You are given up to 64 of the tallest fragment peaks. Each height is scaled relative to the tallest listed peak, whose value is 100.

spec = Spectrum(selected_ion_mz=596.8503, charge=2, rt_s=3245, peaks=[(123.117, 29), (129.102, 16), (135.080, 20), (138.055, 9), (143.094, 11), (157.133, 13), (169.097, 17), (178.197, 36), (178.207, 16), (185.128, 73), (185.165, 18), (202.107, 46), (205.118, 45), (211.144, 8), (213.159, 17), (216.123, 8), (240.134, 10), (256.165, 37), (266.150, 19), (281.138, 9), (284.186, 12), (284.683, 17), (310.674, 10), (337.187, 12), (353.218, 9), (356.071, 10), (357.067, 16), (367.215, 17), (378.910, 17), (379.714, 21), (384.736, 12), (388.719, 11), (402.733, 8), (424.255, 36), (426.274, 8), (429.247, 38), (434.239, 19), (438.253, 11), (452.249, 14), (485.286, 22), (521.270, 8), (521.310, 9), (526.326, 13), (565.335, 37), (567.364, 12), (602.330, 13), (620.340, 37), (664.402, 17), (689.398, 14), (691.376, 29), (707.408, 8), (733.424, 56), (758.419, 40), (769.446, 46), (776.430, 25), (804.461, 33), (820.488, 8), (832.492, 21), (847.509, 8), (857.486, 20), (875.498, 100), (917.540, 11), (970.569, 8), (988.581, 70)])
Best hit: LAAPAPPASVLVS
Probability correct: 99%
Modified residues: none; Precursor error: -0.2 ppm; Intensity explained: 47%; Source protein: Coenzyme Q-binding protein COQ10 START domain-containing protein (LOC112280153, A9RBN8); Protein positions: 154-166
Ions assigned:
* 205.118 = y2
* 769.446 = y8
* 185.128 = b2
* 256.165 = b3
* 353.218 = b4
* 424.255 = b5
* 521.310 = b6
* 689.398 = b8
* 776.430 = b9
* 875.498 = b10
* 988.581 = b11
* 758.419 = b9-H2O
* 857.486 = b10-H2O
* 970.569 = b11-H2O
* 157.133 = a2
* 847.509 = a10
* 240.134 = AAP internal
* 266.150 = PAP internal
* 337.187 = APAP internal
* 434.239 = PAPPA internal
* 452.249 = PPASV internal
* 521.270 = PAPPAS internal
* 565.335 = PPASVL internal

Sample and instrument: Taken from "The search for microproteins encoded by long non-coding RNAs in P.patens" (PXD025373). In terms of species, the sample is from Physcomitrium patens. Peptidomic mass spectrometry of the moss Physcomitrella patens was used to validate translation of small open reading frames predicted in long non-coding RNAs. Sample conditions: material: gametophore; extract: endogenous peptides. The peptides were not produced by a protease digestion step. The measurements used Q Exactive HF as the mass spectrometer and HCD for fragmentation.